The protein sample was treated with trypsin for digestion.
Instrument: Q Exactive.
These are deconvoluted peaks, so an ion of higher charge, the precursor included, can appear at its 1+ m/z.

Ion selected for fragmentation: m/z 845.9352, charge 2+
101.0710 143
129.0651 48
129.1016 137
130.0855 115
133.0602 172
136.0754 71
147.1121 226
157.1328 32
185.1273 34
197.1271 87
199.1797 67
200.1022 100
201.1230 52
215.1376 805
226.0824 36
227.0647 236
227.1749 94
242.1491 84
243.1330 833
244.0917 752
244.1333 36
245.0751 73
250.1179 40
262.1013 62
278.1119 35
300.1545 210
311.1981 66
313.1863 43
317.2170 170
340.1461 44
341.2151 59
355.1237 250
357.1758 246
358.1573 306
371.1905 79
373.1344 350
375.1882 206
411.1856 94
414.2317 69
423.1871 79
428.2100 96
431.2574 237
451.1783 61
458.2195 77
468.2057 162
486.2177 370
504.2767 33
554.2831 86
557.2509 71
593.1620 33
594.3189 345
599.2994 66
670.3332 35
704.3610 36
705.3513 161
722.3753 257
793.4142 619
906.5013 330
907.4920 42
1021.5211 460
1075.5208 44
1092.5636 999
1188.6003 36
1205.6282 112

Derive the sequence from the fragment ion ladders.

The precursor at m/z 845.9352 with charge 2+ has a neutral mass of 1689.856 Da.

Here is the y series, read from the C-terminus and starting from water plus a proton (19.018):
y1 147.1121: +128.0943 = K
y3 317.2170: +170.1049 = a mass that would fit A + V, or G + L/I
y4 431.2574: +114.0404 = N
y5 594.3189: +163.0615 = Y
y6 722.3753: +128.0564 = Q
y7 793.4142: +71.0389 = A
y8 906.5013: +113.0871 = L/I
y9 1021.5211: +115.0198 = D
y10 1092.5636: +71.0425 = A
y11 1205.6282: +113.0646 = L/I
The whole peptide (MH+) lies 485.23 above the last y ion, matching a gap that this step does not resolve

The b series is read from the N-terminus and starts from a proton (1.007):
b2 243.1330: +242.1257 = a mass that would fit E + L/I, or K + N
b3 358.1573: +115.0243 = D
b4 486.2177: +128.0604 = Q
b5 599.2994: +113.0817 = L/I
b6 670.3332: +71.0338 = A

Putting the steps together: (242.1257 Da)DQLADLAQYN(170.1049 Da)K. This is not a full sequence. L = Leu or Ile.

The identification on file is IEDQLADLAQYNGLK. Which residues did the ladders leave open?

242.1257: IE, 242.127 by calculation
170.1049: GL, 170.106 by calculation
Peptide mass: 1689.857 Da (calculated).

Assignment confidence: confident, 99%
Fragment ions: 101.0710 (imm Q) | 129.1016 (y1-H2O) | 130.0855 (y1-NH3) | 136.0754 (imm Y) | 147.1121 (y1) | 157.1328 (int. LA-CO) | 185.1273 (int. LA) | 200.1022 (int. AQ) | 215.1376 (a2) | 227.0647 (int. ED-H2O) | 242.1491 (int. QL) | 243.1330 (b2) | 244.0917 (int. DQ) | 245.0751 (int. ED) | 250.1179 (int. YN-CO) | 278.1119 (int. YN) | 300.1545 (int. LAD) | 313.1863 (int. QLA) | 317.2170 (y3) | 340.1461 (b3-H2O) | 355.1237 (int. EDQ-H2O) | 357.1758 (int. DQL) | 358.1573 (b3) | 371.1905 (int. ADLA) | 373.1344 (int. EDQ) | 414.2317 (y4-NH3) | 428.2100 (int. DQLA) | 431.2574 (y4) | 458.2195 (a4) | 468.2057 (b4-H2O) | 486.2177 (b4) | 594.3189 (y5) | 599.2994 (b5) | 670.3332 (b6) | 705.3513 (y6-NH3) | 722.3753 (y6) | 793.4142 (y7) | 906.5013 (y8) | 1021.5211 (y9) | 1075.5208 (y10-NH3) | 1092.5636 (y10) | 1188.6003 (y11-NH3) | 1205.6282 (y11)